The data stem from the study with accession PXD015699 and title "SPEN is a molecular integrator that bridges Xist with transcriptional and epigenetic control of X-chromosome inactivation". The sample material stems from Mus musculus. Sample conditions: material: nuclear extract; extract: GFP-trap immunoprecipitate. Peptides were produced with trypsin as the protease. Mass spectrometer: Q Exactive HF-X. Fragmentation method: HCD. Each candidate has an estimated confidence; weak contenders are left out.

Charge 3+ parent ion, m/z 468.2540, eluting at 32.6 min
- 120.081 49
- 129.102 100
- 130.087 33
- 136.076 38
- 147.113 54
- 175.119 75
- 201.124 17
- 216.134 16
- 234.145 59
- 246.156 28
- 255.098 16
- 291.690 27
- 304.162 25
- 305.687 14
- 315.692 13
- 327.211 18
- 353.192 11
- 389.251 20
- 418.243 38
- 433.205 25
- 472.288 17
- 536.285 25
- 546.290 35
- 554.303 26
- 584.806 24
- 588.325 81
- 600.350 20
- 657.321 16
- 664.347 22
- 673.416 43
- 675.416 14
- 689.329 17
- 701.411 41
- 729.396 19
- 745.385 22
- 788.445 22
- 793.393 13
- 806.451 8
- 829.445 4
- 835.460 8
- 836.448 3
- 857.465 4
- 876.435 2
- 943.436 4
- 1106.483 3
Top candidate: RKEIMAQLEER (0.98)
Modified residues: none; Formula: C58H103N19O19S; Intensity explained: 17%; Backbone bonds with an ion: 5 of 10; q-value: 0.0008; From protein: Roquin-1 (Rc3h1, Q4VGL6); Residues: 756-766; Organism: Mus musculus; Neutral mass: 1401.740 Da
Identified fragments: 175.119: y1 | 304.162: y2 | 433.205: y3 | 546.290: y4 | 657.321: y5-NH3 | 745.385: y6 | 857.465: b7